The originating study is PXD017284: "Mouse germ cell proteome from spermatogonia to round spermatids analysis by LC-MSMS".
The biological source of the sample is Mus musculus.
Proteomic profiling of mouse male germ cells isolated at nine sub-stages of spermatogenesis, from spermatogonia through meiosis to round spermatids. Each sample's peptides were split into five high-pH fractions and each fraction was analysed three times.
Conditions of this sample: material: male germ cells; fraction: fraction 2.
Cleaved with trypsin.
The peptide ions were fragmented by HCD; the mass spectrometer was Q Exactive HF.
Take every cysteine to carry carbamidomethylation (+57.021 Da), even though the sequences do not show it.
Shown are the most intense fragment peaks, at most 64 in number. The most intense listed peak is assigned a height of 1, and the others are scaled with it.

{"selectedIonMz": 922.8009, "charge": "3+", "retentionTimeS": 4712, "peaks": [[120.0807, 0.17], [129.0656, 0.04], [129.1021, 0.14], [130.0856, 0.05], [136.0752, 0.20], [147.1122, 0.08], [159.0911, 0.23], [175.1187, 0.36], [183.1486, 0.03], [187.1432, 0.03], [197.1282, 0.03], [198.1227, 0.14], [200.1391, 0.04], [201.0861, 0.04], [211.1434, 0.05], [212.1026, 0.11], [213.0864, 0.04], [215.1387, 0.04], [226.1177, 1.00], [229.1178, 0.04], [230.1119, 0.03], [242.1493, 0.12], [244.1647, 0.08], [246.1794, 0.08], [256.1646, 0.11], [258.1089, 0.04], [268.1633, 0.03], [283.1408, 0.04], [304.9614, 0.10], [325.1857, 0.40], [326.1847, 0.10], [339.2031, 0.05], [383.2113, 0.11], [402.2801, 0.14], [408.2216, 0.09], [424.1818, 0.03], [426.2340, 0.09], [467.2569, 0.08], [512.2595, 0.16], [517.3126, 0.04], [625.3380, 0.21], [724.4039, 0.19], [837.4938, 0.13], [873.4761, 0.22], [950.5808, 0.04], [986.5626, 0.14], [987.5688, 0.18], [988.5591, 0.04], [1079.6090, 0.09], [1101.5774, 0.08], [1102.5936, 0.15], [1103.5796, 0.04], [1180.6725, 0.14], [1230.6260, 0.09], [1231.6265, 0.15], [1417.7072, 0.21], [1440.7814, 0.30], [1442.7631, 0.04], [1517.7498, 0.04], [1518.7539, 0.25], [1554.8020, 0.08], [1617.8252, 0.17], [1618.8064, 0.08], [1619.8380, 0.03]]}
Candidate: AALQTIGEDQGQNPYTELLVLEAHR 99%
Chemical formula: C120H192N34O41
Theoretical neutral mass: 2765.3984 Da
Mass error: -6.3 ppm
Cleavages seen: 12 of 24
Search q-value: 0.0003
Organism: Mus musculus
Peak labels:
136.08 → imm. Y
175.12 → y1
256.16 → b3
383.21 → y3
467.26 → b5-H2O
512.26 → y4
625.34 → y5
724.40 → y6
837.49 → y7
950.58 → y8
1079.61 → y9
1180.67 → y10
1440.78 → y12
1554.80 → y13